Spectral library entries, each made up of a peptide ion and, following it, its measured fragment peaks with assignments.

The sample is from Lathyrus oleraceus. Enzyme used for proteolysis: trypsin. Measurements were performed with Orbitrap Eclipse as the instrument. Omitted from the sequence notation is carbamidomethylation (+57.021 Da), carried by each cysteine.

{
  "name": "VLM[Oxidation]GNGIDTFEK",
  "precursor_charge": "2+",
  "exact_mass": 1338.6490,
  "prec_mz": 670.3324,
  "mass_to_charge": [120.081, 129.102, 130.086, 136.075, 147.113, 159.091, 175.119, 180.102, 181.519, 185.165, 205.064, 213.160, 244.165, 265.118, 284.103, 301.129, 360.196, 400.201, 423.224, 506.259, 524.273, 532.257, 564.257, 620.802, 638.327, 639.299, 661.837, 752.382, 795.448, 809.403, 811.451, 812.443, 900.432, 923.451, 939.502, 940.504, 980.470, 1039.574, 1063.506, 1127.512],
  "i": [13, 25, 12, 45, 16, 14, 13, 21, 10, 60, 9, 25, 24, 11, 14, 10, 14, 11, 12, 11, 24, 17, 11, 14, 16, 35, 16, 12, 17, 39, 9, 14, 15, 20, 13, 15, 100, 14, 29, 31],
  "ann": ["imm F", "y1-H2O+", "y1-NH3+", "", "y1+", "", "", "", "", "a2+", "int M[Oxidation]G", "b2+", "", "", "", "", "b3+", "", "y3+", "y4-H2O+", "y4+", "y10-CH4SO++", "y10++", "y11++", "", "y5+", "", "y6+", "", "y7+", "", "", "", "y8+", "", "", "y9+", "", "y10-CH4SO+", "y10+"]
}
Certainty: almost certain